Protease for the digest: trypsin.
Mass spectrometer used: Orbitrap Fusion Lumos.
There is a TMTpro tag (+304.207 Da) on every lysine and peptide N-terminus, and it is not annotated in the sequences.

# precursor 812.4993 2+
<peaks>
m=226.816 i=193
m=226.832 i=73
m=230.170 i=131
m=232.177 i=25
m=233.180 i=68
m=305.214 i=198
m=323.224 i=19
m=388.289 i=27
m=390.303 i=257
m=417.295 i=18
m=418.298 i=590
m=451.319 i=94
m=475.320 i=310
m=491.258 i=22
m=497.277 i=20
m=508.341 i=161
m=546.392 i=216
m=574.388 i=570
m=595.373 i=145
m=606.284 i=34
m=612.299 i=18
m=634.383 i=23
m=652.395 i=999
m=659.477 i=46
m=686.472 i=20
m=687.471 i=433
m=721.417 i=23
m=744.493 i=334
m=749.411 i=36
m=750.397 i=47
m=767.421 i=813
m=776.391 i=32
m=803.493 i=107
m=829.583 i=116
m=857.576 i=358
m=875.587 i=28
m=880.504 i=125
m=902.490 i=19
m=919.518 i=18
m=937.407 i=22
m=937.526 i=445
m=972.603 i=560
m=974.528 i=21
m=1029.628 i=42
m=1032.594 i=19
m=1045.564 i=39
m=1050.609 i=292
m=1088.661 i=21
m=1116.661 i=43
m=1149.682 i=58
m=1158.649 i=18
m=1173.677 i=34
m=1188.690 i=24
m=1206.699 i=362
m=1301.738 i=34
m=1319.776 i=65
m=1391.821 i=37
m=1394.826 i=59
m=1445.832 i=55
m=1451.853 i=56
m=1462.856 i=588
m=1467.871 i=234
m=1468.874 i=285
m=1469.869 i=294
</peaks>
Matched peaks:
  451.319 y1 +K
  508.341 y2 +G
  595.373 y3 +S
  652.395 y4 +G
  767.421 y5 +N(deam)
  880.504 y6 +L
  937.526 y7 +G
  1050.609 y8 +L
  1149.682 y9 +V
  1206.699 y10 +G
  418.298 b1 +I
  475.320 b2 +G
  574.388 b3 +V
  687.471 b4 +L
  744.493 b5 +G
  857.576 b6 +L
  972.603 b7 +N(deam)
  1029.628 b8 +G
  1116.661 b9 +S
  1173.677 b10 +G
  634.383 y4-H2O
  749.411 y5-H2O
  750.397 y5-NH3
  919.518 y7-H2O
  1032.594 y8-H2O
  1188.690 y10-H2O
  390.303 a1
  546.392 a3
  659.477 a4
  829.583 a6
  1088.661 a9
  803.493 precursor-H2O++
  305.214 whole tag
Best match: IGVLGLN(deam)GSGK [99%]
Modified residues: deamidation on N7
Formula: C60[13C]14H128N14[15N]4O21
Theoretical neutral mass: 1622.9853 Da
Matched intensity: 75%
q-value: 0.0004
Protein's organism: Bdellovibrio bacteriovorus